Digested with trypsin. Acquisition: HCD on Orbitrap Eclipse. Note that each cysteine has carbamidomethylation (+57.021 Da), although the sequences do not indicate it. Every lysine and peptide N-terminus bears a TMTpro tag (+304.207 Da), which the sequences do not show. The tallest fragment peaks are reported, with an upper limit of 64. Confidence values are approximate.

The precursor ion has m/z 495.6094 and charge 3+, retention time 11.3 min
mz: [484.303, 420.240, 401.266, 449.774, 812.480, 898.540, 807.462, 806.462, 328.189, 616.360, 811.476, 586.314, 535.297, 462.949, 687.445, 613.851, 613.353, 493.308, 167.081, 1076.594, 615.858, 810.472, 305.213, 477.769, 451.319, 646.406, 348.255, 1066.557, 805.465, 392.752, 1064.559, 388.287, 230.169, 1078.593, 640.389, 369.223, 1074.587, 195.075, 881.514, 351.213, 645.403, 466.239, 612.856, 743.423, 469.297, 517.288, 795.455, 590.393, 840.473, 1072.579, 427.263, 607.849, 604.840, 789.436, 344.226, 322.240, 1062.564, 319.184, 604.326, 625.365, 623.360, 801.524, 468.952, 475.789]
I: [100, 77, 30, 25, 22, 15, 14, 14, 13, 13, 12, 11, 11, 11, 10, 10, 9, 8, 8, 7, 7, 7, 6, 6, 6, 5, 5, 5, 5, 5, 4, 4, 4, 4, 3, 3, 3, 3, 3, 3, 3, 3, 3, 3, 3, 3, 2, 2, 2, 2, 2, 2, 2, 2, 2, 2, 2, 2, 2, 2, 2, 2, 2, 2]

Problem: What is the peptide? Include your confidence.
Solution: DPS[Phospho]PPRK [strong, 95%]

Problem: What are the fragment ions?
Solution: y1 at 451.319, y4 at 801.524, y4²⁺ at 401.266, b1 at 420.240, b2 at 517.288, y2-NH3 at 590.393, y3-NH3 at 687.445, y3-NH3²⁺ at 344.226, y4-NH3²⁺ at 392.752, y6-H3PO4²⁺ at 484.303, b3-H3PO4 at 586.314, precursor-H3PO4³⁺ at 462.949, internal-PPR at 351.213, intact tag at 305.213

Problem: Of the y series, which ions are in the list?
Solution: y1 and y4.

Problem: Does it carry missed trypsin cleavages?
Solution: 1 in total, after R6.

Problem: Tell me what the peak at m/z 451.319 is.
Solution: The peak at m/z 451.319 is assigned to y1, which represents the last residue (K), charge 1+.